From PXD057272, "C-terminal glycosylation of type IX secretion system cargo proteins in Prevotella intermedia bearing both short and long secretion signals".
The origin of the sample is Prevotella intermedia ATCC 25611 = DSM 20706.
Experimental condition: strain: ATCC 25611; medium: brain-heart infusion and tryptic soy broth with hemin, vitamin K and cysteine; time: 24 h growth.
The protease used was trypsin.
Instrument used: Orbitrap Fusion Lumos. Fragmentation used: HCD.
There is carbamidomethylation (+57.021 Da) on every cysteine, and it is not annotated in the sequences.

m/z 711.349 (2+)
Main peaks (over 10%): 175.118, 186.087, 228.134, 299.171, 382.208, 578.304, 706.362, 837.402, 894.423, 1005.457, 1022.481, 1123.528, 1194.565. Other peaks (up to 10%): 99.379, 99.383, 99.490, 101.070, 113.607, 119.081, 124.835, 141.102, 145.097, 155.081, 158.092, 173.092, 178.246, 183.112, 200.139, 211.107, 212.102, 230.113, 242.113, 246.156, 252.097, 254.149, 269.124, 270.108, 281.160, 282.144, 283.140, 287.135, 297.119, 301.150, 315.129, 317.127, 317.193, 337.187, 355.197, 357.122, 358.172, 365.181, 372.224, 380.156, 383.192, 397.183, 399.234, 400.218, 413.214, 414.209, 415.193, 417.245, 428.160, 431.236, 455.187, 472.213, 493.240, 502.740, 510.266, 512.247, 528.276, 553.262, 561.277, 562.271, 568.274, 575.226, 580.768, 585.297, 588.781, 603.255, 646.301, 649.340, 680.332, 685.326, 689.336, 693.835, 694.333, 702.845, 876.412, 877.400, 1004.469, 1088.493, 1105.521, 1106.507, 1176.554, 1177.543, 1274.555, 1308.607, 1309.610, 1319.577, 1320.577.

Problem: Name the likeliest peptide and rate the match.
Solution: INATQGMGAFNAAR - firm

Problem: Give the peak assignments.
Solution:
mz,ion
175.118,y1
246.156,y2
317.193,y3
431.236,y4
578.304,y5
649.340,y6
706.362,y7
837.402,y8
894.423,y9
1022.481,y10
1123.528,y11
562.271,y11 2+
1194.565,y12
1308.607,y13
228.134,b2
299.171,b3
400.218,b4
528.276,b5
585.297,b6
1176.554,b12
158.092,y1-NH3
414.209,y4-NH3
561.277,y5-NH3
689.336,y7-NH3
877.400,y9-NH3
1005.457,y10-NH3
1106.507,y11-NH3
553.262,y11-H2O 2+
1177.543,y12-NH3
588.781,y12-H2O 2+
646.301,y13-NH3 2+
211.107,b2-NH3
281.160,b3-H2O
282.144,b3-NH3
382.208,b4-H2O
383.192,b4-NH3
510.266,b5-H2O
568.274,b6-NH3
200.139,a2
372.224,a4
145.097,int AT-CO
155.081,int AT-H2O
173.092,int AT
186.087,int NA
212.102,int TQ-H2O
230.113,int TQ
269.124,int NAT-H2O
283.140,int ATQ-H2O
287.135,int NAT
301.150,int ATQ
317.127,int QGM
358.172,int ATQG
415.193,int NATQ
101.070,immonium Q
1309.610,y13 iso1